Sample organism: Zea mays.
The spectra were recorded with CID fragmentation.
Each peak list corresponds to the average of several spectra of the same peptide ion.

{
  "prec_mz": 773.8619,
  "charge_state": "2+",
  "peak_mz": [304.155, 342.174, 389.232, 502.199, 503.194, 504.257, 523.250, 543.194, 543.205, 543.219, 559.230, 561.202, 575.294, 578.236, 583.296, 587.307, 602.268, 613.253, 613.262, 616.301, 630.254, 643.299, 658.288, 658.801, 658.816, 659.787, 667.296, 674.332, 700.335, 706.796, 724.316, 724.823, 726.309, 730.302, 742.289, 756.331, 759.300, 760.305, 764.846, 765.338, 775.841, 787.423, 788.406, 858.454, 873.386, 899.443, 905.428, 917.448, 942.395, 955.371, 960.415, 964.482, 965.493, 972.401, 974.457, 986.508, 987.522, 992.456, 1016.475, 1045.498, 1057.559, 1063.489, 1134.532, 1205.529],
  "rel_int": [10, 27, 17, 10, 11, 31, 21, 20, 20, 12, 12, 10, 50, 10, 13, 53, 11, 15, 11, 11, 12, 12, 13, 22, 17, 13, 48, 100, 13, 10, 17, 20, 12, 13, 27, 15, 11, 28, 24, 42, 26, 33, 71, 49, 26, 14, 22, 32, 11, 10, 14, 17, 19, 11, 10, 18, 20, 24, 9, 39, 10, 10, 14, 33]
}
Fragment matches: {"389.23": "y3", "504.26": "y4", "575.29": "y5", "788.41": "y7", "917.45": "y8", "1045.50": "y9", "523.25": "y9++", "1205.53": "y10", "667.30": "y11++", "724.32": "y12++", "342.17": "b3", "502.20": "b4", "630.25": "b5", "759.30": "b6", "972.40": "b8", "899.44": "y8-H2O", "658.29": "y11-H2O++", "955.37": "b8-NH3", "602.27": "a5", "764.85": "prec-H2O++", "765.34": "prec-NH3++", "724.82": "y12++ iso1"}
Potential peptides:
1) VNQC[Carbamidomethyl]QENVADLEK - 99%
Mods: carbamidomethylation on C4
Molecular formula: C62H103N19O25S
Matched intensity: 41%
Bonds covered: 9 of 12
Order taken from the database: N7-V8, L11-K13